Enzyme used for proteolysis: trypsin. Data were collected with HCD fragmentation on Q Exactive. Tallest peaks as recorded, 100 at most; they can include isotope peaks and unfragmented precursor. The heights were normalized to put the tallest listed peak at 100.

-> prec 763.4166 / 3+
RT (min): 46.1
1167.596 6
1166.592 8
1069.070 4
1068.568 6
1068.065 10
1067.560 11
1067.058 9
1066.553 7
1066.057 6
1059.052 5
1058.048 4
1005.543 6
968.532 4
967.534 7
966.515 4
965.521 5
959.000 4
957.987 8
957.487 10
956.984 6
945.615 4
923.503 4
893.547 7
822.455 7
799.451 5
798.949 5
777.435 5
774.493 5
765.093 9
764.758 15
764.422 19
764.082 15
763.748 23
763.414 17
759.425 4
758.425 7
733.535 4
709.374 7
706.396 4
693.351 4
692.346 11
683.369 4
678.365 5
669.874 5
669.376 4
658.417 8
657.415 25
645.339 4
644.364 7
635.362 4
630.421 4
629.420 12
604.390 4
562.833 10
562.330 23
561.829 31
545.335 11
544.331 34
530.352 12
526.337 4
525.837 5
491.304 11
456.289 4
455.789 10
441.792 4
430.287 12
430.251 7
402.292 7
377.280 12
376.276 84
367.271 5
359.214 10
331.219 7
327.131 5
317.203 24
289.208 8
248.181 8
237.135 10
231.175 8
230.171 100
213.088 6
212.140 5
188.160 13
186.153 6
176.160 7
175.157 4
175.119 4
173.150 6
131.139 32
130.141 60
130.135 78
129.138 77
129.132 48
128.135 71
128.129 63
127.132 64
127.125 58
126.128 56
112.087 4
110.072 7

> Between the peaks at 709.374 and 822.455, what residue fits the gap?
Here the gap is 113.081, a match for leucine or isoleucine (L/I) with its residue mass of 113.084.

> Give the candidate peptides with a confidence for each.
(+229.16)-SINLPRPDNETLW(+31.99)DK(+229.16) 90%

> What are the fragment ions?
imm R-NH3 112.087, reporter 126.128, reporter 127.125, reporter 127.132, reporter 128.129, reporter 128.135, reporter 129.132, reporter 129.138, reporter 130.135, reporter 130.141, reporter 131.139, int. PD 213.088, whole tag 230.171, whole tag isotope 231.175, a1 289.208, b1 317.203, int. PDN 327.131, y1 376.276, y1 isotope 377.280, a2 402.292, b2 430.287, b6²⁺ 455.789, b6²⁺ isotope 456.289, y2 491.304, b3 544.331, b3 isotope 545.335, b8²⁺ 561.829, b8²⁺ isotope 562.330, b8²⁺ 2nd isotope 562.833, a4 629.420, a4 isotope 630.421, b4 657.415, b4 isotope 658.417, b10²⁺ 683.369, y3-NH3 692.346, y3-NH3 isotope 693.351, y3 709.374, prec³⁺ 763.414, prec³⁺ isotope 763.748, prec³⁺ 2nd isotope 764.082, prec³⁺ 3rd isotope 764.422, y4 822.455, b6-NH3 893.547, y5 923.503, b14²⁺ 956.984, b14²⁺ isotope 957.487, b14²⁺ 2nd isotope 957.987, y7 1166.592, y7 isotope 1167.596

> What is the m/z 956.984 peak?
The annotation at m/z 956.984 is b14²⁺, which stands for the first 14 residues (SINLPRPDNETLWD), charge 2+.

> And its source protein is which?
Phosphorylase b kinase regulatory subunit beta (Phkb, Q7TSH2), residues 26 to 40.

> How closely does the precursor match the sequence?
Calculation gives m/z 763.4144, hence an error of +2.9 ppm.

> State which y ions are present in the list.
y1, y2, y3, y4, y5 and y7.